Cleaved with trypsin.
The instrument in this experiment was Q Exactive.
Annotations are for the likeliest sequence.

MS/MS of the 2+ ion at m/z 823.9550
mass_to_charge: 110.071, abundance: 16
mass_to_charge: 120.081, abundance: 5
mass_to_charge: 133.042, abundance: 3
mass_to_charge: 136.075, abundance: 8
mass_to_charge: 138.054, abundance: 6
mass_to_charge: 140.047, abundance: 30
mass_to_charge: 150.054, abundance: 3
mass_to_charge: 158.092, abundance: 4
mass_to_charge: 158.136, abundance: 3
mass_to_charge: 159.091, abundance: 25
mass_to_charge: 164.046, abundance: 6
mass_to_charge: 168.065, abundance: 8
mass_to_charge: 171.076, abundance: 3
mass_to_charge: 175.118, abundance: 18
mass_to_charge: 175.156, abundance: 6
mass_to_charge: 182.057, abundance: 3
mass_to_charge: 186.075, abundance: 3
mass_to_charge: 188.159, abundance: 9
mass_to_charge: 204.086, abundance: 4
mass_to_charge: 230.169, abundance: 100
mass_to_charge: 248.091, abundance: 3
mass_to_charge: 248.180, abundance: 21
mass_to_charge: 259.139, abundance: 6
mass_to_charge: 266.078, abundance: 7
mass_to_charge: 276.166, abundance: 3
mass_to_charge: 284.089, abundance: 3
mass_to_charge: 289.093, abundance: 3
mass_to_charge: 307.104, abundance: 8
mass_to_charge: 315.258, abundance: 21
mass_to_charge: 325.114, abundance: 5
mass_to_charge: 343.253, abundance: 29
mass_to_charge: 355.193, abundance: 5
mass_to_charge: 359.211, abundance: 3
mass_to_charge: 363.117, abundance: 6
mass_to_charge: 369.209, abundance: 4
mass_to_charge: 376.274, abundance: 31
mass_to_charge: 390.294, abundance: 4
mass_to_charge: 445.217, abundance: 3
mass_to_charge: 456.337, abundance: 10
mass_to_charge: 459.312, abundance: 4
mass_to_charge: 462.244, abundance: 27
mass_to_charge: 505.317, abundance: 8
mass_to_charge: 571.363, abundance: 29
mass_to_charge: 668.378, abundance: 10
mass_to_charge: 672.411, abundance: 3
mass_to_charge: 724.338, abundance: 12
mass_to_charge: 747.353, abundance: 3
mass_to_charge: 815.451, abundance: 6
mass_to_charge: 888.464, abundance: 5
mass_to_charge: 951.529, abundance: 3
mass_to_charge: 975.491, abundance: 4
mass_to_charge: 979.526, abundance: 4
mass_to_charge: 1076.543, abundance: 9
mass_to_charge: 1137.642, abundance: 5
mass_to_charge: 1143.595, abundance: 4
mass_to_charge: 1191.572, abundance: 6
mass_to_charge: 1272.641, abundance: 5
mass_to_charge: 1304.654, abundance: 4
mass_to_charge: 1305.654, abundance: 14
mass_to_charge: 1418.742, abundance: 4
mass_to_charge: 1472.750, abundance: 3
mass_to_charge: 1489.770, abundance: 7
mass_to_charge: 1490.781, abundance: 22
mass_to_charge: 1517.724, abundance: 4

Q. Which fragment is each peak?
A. y1 +K[TMT6plex] at 376.274 | y2 +E at 505.317 | y3 +Y at 668.378 | y5 +GY at 888.464 | y6 +S at 975.491 | y7 +T at 1076.543 | y8 +D at 1191.572 | y9 +L at 1304.654 | b1 +[TMT6plex]-I at 343.253 | b2 +L at 456.337 | b3 +D at 571.363 | b4 +T at 672.411 | b7 +SGY at 979.526 | a1 at 315.258 | a7 at 951.529 | Y immonium at 136.075 | tag ion at 230.169

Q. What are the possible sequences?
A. [TMT6plex]-ILDTSGYYEK[TMT6plex] - high, 99%

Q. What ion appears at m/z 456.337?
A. The m/z 456.337 peak is b2, meaning the first 2 residues (IL), charge 1+.